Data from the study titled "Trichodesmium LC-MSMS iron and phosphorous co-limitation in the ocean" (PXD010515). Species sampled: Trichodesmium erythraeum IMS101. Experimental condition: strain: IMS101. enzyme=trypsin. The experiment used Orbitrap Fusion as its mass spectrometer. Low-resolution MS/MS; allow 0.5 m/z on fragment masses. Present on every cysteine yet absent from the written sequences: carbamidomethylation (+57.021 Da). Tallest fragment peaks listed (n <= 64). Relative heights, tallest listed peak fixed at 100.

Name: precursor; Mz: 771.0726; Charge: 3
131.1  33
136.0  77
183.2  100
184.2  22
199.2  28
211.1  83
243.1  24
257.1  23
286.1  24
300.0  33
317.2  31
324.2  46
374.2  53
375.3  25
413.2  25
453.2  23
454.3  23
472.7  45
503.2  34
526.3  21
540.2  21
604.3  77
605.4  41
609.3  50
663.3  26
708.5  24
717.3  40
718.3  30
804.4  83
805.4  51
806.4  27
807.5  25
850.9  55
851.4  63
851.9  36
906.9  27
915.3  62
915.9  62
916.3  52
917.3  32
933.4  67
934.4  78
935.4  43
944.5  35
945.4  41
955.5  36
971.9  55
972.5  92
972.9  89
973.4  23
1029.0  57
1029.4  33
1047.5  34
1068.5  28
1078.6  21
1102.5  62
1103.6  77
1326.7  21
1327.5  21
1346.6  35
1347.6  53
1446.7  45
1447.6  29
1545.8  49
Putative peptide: SAPLLEGVVVDYIESLTEGGLK plus a sodium ion in place of a proton (+21.982 Da), site not determined
Est. probability: 90%
Neutral mass: 2310.196 Da
Identified fragments: 131.1 [a2], 136.0 [imm. Y], 243.1 [y2-NH3 or y5-H2O²⁺], 317.2 [y3], 374.2 [y4], 454.3 [a5], 503.2 [y5], 604.3 [y6], 717.3 [y7], 804.4 [y8], 805.4 [y8 isotope], 851.4 [y16²⁺], 906.9 [y17-NH3²⁺ or y17-H2O²⁺], 915.9 [y17²⁺], 933.4 [y9], 972.5 [y18²⁺], 1029.0 [y19²⁺], 1068.5 [y20-NH3²⁺ or y20-H2O²⁺], 1102.5 [b11], 1346.6 [y12]